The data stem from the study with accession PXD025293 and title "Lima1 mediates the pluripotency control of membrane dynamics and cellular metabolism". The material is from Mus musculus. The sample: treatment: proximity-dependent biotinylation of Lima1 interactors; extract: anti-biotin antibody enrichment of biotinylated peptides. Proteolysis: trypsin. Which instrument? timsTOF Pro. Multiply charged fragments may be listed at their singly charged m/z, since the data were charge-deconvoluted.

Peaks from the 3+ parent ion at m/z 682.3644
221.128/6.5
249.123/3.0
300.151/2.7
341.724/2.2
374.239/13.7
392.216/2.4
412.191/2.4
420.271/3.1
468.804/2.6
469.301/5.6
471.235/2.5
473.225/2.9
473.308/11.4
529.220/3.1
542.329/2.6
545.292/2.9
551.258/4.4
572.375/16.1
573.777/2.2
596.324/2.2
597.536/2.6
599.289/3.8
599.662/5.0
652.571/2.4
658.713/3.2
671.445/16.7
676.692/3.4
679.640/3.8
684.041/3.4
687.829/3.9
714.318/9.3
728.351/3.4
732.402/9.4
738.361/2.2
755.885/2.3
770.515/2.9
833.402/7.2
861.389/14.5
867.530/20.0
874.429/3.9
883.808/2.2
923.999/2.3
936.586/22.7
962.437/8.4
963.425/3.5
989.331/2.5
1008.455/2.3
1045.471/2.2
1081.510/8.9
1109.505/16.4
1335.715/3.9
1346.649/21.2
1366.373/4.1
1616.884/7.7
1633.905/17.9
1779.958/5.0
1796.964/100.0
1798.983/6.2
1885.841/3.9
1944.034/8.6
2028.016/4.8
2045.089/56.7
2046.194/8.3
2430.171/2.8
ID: TFYGLHQDFPS[Dehydrated]VVVVGLGK
Estimated confidence: highly likely
Other candidates: n/a
Modifications: dehydration on S11; Molecular formula: C98H145N23O25; Calculated monoisotopic mass: 2044.0782 Da; Bond coverage: 12 of 18; Precursor neutral mass: 2044.071 Da
Fragment assignments: a(2) at 221.13, b(2) at 249.12, y(4) at 374.24, b(3) at 412.19, y(9)++ at 420.27, internal YGLH at 471.24, y(5) at 473.31, y(11)++ at 542.33, y(6) at 572.38, y(17)+++ at 599.66, y(7) at 671.45, precursor-NH3+++ at 676.69, b(12)++ at 687.83, b(13)-H2O++ at 728.35, y(14)++ at 732.40, y(8) at 770.52, y(10) at 936.59, b(8) at 962.44, a(9) at 1081.51, b(9) at 1109.51, y(16)-NH3 at 1616.88, y(16) at 1633.91, y(17) at 1796.96, y(18) at 1944.03, precursor at 2045.09